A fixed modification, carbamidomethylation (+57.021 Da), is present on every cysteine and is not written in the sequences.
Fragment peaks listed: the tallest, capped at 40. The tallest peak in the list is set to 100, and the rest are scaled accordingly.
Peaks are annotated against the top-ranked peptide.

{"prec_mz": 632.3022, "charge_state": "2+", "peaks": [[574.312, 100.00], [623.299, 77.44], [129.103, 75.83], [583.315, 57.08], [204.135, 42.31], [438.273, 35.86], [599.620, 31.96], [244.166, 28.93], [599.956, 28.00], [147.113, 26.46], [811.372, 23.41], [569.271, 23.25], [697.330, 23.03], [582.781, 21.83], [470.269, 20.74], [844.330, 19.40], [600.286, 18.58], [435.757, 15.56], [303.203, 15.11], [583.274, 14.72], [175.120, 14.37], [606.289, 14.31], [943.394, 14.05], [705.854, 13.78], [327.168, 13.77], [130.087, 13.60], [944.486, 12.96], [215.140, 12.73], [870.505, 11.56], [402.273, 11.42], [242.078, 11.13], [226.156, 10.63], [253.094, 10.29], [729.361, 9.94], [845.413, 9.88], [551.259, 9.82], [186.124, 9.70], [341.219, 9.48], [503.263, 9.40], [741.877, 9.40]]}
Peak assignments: y1 (147.113) | y2 (204.135) | y3 (303.203) | y4 (402.273) | y8 (870.505) | y8++ (435.757) | y1-H2O (129.103) | y1-NH3 (130.087) | y2-H2O (186.124) | y9-H3PO4++ (470.269) | b7-H2O (844.330) | b8-H2O (943.394) | precursor-H3PO4++ (583.315) | precursor-H2O++ (623.299)
Proposed sequence: EPS[Phospho]PKQDVVGK (99%)
Modified residues: phosphorylation on S3 | Theoretical neutral mass: 1262.5908 Da | Mass error: -0.7 ppm | Precursor neutral mass: 1262.590 Da

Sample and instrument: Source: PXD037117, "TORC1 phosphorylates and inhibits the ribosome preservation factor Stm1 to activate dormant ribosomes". Organisms in this study: Saccharomyces cerevisiae and Homo sapiens. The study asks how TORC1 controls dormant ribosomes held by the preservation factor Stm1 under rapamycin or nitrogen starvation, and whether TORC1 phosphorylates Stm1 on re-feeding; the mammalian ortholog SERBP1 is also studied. Conditions of this sample: extract: phosphopeptides (Fe(III)-IMAC enrichment). The instrument in this experiment was Orbitrap Fusion Lumos.